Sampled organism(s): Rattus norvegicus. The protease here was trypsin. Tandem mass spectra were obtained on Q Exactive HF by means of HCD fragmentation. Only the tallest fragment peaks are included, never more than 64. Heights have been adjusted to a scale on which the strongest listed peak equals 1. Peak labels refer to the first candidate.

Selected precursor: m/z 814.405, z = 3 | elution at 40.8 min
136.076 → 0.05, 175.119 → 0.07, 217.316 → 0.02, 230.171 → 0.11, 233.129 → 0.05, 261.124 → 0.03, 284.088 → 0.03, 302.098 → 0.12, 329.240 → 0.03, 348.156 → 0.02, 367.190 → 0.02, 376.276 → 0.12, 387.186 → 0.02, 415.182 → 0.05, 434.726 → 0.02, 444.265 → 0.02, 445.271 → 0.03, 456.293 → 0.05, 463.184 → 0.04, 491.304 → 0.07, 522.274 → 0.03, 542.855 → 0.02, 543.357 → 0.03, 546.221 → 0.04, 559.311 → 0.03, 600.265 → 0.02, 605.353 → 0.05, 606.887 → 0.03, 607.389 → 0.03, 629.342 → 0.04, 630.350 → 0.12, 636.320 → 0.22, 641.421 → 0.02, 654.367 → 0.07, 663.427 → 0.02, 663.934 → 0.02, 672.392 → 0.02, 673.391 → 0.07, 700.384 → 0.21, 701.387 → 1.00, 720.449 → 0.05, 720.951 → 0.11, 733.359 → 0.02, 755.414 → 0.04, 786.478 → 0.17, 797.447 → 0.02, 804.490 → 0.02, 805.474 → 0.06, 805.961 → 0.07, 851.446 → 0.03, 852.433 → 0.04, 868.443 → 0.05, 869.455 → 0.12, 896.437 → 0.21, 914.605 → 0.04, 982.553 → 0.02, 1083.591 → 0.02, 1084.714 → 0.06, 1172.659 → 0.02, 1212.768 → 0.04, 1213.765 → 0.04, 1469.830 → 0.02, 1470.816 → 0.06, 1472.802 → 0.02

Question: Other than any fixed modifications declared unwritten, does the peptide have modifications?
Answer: Yes, namely a TMT 6/10/11-plex tag on the N-terminus and a TMT 6/10/11-plex tag on K16.

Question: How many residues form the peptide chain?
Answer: It has 16 residues.

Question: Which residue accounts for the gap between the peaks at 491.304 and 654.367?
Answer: The residue mass of tyrosine (Y) is 163.063, which matches the gap of 163.063.

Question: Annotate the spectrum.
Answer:
636.320	b3
896.437	b5
869.455	y5
376.276	y1
230.171	intact tag
491.304	y2
654.367	y3
868.443	a5
136.076	Y immonium
755.414	y4
852.433	y5-NH3
463.184	int(PYSD)
522.274	b2
851.446	y5-H2O
348.156	int(PYS)
1083.591	y7

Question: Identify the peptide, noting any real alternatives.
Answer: (+229.16)-EYNPYPYSDTINTYDK(+229.16)
Est. probability: 99%
Other candidates: -

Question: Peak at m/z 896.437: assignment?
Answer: It is b5 at m/z 896.437: the first 5 residues (EYNPY), charge 1+.

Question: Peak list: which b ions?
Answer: b2, b3 and b5.

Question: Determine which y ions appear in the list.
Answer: y1, y2, y3, y4, y5 and y7.

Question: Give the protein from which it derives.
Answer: Cytoplasmic linker associated protein 1 (Clasp1, F1LNQ9), residues 1303 to 1318.